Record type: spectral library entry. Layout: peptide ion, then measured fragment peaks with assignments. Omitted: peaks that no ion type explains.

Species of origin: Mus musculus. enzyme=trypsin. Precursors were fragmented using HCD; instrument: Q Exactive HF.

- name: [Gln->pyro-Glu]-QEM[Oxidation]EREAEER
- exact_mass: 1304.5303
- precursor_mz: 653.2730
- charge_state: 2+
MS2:
1002.3854	20 <b8>
938.3859	134 <b8-CH4SO>
809.3391	31 <b7-CH4SO>
738.3116	22 <b6-CH4SO>
633.2807	73 <y5>
621.2749	1000 <precursor-CH4SO 2+>
615.2711	23 <y5-H2O>
504.2423	59 <y4>
487.2204	17 <y4-NH3>
459.7188	25 <y7 2+>
450.7142	25 <y7-H2O 2+>
433.2036	32 <y3>
395.1974	52 <y6 2+>
388.1184	27 <b3>
324.1184	23 <b3-CH4SO>
304.1623	315 <y2>
287.1375	18 <y2-NH3>
241.0822	32 <b2>
213.0880	56 <a2>
175.1195	297 <y1>
158.0924	66 <y1-NH3>
112.0873	48 <imm. R-NH3>
102.0557	55 <imm. E>
Certainty: 99%

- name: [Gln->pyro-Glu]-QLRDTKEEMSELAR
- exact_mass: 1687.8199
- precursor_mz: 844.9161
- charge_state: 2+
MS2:
1330.5867	112 <b11>
1193.5659	144 <y10>
1092.5112	112 <y9>
983.4617	106 <b8>
964.4326	184 <y8>
836.4030	506 <precursor-NH3 2+>
835.9069	166 <precursor-H2O 2+>
835.3942	203 <y7>
706.3472	141 <y6>
496.2494	197 <b4>
381.2247	108 <b3>
359.2393	166 <y3>
229.1311	112 <y2-NH3>
197.1282	106 <a2>
175.1184	1000 <y1>
112.0868	129 <imm. R-NH3>
104.0529	103 <imm. M>
102.0549	210 <imm. E>
101.0707	136 <imm. Q>
Certainty: 99%